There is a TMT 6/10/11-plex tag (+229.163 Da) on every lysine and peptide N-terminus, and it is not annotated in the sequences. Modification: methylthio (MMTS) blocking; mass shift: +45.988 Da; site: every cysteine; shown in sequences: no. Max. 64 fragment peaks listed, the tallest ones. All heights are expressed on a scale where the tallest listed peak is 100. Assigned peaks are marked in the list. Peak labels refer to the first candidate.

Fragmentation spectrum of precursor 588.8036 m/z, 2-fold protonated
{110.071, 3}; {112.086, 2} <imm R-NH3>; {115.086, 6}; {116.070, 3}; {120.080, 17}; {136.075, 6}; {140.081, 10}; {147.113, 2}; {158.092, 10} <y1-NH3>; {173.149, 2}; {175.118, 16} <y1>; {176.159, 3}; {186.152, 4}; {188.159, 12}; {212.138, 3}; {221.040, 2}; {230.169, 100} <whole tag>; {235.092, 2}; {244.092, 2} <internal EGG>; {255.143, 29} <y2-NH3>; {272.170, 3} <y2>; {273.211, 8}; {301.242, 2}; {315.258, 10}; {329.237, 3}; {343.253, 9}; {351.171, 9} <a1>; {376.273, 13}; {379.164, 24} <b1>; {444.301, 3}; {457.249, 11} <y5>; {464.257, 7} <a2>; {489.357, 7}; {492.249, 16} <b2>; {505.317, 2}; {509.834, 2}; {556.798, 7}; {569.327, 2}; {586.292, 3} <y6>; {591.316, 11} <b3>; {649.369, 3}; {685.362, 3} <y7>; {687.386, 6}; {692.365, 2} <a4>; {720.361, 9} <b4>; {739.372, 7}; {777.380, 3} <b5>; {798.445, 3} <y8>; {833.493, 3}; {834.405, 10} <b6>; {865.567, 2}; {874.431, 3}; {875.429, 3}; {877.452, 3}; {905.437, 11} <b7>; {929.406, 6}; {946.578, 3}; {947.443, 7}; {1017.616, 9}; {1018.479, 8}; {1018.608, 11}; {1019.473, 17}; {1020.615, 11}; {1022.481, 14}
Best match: CLVEGGAPR
How sure: almost certain
Formula: C46[13C]4H86N13[15N]O14S2; Precursor error: -5.7 ppm; Share of listed intensity explained: 52%; Protein: Intercellular adhesion molecule 1 (Icam1, Q00238); Protein positions: 135-143

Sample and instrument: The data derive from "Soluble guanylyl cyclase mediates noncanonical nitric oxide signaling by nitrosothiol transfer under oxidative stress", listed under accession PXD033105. Species listed for the study: Mus musculus and Rattus norvegicus. Enzymatic digestion was performed using trypsin. Which instrument? Q Exactive HF.